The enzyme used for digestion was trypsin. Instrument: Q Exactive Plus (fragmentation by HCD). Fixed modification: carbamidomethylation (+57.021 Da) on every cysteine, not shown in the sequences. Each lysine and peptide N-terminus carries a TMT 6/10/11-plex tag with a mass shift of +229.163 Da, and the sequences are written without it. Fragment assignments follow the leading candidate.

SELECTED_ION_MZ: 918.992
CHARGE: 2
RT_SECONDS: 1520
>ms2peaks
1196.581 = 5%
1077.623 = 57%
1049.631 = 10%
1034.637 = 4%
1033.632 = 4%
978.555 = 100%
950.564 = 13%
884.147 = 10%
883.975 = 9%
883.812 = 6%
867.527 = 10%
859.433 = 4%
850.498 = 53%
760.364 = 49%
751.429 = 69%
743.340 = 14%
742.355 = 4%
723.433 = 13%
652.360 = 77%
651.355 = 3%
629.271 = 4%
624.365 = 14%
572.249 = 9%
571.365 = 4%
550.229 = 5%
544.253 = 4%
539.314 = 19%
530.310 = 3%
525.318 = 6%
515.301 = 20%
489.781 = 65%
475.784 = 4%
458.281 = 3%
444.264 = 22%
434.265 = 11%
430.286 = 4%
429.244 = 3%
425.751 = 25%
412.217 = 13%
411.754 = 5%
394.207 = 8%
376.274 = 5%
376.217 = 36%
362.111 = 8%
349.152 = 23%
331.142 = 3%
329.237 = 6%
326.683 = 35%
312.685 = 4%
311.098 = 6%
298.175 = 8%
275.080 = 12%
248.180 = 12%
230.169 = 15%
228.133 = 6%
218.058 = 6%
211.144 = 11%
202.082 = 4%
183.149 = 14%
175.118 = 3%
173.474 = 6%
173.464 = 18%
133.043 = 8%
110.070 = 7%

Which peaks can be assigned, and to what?
- y3 +CGL, 349.152
- y5 +SN, 550.229
- y7 +PL, 760.364
- y8 +V, 859.433
- b1 +V, 329.237
- b2 +D, 444.264
- b3 +A, 515.301
- b4 +H, 652.360
- b5 +V, 751.429
- b6 +V, 850.498
- b7 +Q, 978.555
- b7^2, 489.781
- b8 +V, 1077.623
- b8^2, 539.314
- y3-18, 331.142
- y7-18, 742.355
- y7-17, 743.340
- b8-18^2, 530.310
- a4, 624.365
- a5, 723.433
- a7, 950.564
- a8, 1049.631
- PL-28 internal, 183.149
- SN internal, 202.082
- PL internal, 211.144
- CG internal, 218.058
- VQ internal, 228.133
- NC internal, 275.080
- PLS internal, 298.175
- SNC internal, 362.111
- PLSN internal, 412.217
- PLSNC internal, 572.249
- PLSNCG internal, 629.271
- Imm-H, 110.070
- Imm-C(cam), 133.043
- cleaved tag, 230.169

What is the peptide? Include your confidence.
VDAHVVQVPLSNCGL - 0.99

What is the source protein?
Uncharacterized protein (CTHT_0068470, G0SH28, Chaetomium thermophilum), residues 124 to 138.

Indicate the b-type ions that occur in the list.
b1, b2, b3, b4, b5, b6, b7 and b8.

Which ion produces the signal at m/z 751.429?
m/z 751.429 corresponds to b5, i.e. the first 5 residues (VDAHV), charge 1+.

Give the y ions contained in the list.
y3, y5, y7 and y8.